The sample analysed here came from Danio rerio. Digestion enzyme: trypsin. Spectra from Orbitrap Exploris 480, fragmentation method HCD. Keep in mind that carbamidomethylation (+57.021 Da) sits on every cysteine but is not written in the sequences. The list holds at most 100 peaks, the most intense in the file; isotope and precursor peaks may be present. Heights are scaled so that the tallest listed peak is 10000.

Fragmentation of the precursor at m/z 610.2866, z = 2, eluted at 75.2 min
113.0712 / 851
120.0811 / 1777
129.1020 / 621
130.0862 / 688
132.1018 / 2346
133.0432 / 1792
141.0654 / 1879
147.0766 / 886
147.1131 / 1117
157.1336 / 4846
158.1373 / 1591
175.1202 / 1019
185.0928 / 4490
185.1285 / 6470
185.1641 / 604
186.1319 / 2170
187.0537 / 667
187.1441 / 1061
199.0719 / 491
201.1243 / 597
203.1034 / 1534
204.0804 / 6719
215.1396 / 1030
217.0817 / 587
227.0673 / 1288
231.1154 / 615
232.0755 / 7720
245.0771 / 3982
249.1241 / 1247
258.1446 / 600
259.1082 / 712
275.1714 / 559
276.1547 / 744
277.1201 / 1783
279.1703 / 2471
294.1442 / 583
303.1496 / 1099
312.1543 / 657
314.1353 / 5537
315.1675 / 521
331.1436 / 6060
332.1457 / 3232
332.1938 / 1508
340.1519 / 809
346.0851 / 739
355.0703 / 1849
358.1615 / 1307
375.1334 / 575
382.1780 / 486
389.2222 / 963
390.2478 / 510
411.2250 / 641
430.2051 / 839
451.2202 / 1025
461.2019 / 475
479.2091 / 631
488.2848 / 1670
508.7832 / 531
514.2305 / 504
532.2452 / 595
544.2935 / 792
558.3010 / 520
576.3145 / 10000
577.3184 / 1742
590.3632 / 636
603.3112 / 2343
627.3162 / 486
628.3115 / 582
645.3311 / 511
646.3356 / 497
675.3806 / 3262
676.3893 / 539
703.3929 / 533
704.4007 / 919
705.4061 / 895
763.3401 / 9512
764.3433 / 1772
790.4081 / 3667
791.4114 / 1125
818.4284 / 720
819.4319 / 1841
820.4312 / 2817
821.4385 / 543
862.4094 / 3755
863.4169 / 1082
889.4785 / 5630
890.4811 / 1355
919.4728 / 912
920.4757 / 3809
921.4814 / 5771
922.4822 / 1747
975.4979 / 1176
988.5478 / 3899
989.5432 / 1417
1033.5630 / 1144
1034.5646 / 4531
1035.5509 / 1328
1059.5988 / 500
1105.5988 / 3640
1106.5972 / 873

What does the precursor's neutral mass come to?
Take the m/z, subtract 1.00728, multiply what remains by 2, and you get 1218.559 Da.

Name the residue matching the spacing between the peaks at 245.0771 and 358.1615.
The interval measures 113.0844 and matches leucine or isoleucine (L/I), residue mass 113.0841.

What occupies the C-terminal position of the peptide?
Arginine (R).

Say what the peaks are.
175.12 is y1, 488.28 is y4, 603.31 is y5, 763.34 is y6, 382.18 is y6^2, 862.41 is y7, 975.50 is y8, 245.08 is b2, 358.16 is b3, 227.07 is b2-H2O, 340.15 is b3-H2O, 217.08 is a2, 133.04 is Imm-C(cam), 764.34 is y6+i, 863.42 is y7+i

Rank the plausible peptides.
EDLVCDVVDR
Estimated confidence: almost certain